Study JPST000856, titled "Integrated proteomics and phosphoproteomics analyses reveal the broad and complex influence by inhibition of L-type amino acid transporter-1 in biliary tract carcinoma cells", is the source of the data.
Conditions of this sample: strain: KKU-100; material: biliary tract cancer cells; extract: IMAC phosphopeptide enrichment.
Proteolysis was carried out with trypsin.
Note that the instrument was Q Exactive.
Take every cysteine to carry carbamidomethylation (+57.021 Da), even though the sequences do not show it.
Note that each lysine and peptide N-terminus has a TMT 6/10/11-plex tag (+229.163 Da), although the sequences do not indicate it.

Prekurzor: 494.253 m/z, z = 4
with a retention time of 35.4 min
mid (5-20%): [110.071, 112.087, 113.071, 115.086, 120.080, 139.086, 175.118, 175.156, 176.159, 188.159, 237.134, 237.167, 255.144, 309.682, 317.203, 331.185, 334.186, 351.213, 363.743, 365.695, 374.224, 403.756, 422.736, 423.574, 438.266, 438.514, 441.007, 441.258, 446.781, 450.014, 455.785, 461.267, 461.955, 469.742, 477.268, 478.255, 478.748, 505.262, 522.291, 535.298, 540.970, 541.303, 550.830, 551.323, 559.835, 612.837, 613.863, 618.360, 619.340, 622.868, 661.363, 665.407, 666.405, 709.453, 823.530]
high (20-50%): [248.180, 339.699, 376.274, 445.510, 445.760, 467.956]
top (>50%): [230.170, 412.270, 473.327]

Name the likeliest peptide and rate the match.
SGMRS(ph)RS(ph)PPRPK 99%

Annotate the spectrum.
112.09: immonium R-17
230.17: tag ion
237.17: y2^2+
317.20: b1
331.19: b4^2+
351.21: internal PPR
363.74: y4^2+
365.70: b5-98^2+
374.22: b2
376.27: y1
403.76: y5-17^2+
412.27: y5^2+
446.78: y6-98^2+
473.33: y2
477.27: a3
505.26: b3
661.36: b4
709.45: y4-17
823.53: y5

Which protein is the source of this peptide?
Splicing factor Cactin (CACTIN, Q8WUQ7), residues 67 to 78.